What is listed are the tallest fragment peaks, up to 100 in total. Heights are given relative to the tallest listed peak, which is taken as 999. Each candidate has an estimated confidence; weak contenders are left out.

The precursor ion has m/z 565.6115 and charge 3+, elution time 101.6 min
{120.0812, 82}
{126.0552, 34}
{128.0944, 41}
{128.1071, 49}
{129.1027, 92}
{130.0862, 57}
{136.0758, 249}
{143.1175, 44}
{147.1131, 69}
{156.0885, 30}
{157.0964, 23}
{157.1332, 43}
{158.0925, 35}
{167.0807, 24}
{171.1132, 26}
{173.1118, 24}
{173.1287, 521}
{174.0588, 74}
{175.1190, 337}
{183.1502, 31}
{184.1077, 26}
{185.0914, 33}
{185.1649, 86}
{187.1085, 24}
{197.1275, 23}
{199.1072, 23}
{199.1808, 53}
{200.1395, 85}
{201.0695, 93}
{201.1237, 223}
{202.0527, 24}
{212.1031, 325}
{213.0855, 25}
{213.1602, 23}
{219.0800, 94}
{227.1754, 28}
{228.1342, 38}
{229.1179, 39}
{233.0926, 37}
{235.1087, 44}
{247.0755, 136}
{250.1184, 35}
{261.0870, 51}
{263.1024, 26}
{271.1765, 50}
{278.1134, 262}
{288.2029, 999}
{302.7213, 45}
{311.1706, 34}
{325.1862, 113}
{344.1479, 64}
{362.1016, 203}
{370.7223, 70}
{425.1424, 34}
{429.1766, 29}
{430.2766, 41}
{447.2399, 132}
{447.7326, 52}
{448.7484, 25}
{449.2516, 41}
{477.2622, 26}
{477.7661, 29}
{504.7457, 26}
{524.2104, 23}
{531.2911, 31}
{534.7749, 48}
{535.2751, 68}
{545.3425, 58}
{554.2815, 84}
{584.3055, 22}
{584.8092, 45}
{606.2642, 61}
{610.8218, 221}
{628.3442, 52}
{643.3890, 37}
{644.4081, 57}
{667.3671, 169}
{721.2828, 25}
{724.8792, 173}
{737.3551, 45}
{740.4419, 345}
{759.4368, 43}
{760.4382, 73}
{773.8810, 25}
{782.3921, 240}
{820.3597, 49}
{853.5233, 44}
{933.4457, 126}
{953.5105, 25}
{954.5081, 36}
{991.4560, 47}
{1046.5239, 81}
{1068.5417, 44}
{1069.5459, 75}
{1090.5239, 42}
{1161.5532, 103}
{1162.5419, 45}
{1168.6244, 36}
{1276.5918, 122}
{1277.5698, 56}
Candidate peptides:
#1 MDDILVDRYGNDLR | very high, 99%
Modified residues: none; Monoisotopic mass: 1693.8094 Da; Intensity explained: 38%; Cleavages seen: 9 of 13; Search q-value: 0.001; Organism: Caenorhabditis elegans; Order taken from the database: D7-R8, Y9-D12
Identified fragments: 175.1190: y1, 288.2029: y2, 737.3551: y6, 504.7457: y8++, 554.2815: y9++, 610.8218: y10++, 667.3671: y11++, 724.8792: y12++, 782.3921: y13++, 247.0755: b2, 362.1016: b3, 158.0925: y1-NH3, 271.1765: y2-NH3, 991.4560: y8-NH3, 1090.5239: y9-NH3, 773.8810: y13-NH3++, 219.0800: a2, 344.1479: internal DDI, 136.0758: imm Y

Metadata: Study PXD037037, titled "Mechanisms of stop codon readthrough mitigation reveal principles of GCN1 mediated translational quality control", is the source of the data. The study's record names Caenorhabditis elegans and Homo sapiens. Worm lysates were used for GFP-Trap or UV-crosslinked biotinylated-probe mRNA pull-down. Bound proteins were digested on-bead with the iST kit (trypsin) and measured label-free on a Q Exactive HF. The digestion used trypsin. These are HCD spectra acquired on Q Exactive HF.